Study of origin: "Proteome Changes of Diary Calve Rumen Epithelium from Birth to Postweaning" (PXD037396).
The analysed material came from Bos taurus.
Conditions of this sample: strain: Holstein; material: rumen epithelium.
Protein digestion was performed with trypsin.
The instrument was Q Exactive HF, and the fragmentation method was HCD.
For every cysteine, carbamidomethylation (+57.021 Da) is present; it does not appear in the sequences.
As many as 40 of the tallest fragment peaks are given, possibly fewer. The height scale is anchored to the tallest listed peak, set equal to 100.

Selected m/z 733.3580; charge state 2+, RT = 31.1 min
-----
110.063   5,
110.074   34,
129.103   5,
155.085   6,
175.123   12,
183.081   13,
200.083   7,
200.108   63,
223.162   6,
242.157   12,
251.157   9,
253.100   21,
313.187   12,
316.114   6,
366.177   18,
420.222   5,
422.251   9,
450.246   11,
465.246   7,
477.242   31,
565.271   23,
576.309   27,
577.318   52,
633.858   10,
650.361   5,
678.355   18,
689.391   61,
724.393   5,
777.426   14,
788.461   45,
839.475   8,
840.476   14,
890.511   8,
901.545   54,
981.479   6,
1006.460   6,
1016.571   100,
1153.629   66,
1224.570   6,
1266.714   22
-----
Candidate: LQAFSAAIENCNK
Posterior probability: 0.90
Formula: C62H100N18O21S
Precursor error: -1.1 ppm
Backbone bonds with an ion: 3 of 12
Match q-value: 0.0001
Species: Bos taurus
Observed mass: 1464.701 Da
Identified fragments: b3+ = 313.187; y9+ = 1006.460; y11+ = 1224.570; y1-H2O+ = 129.103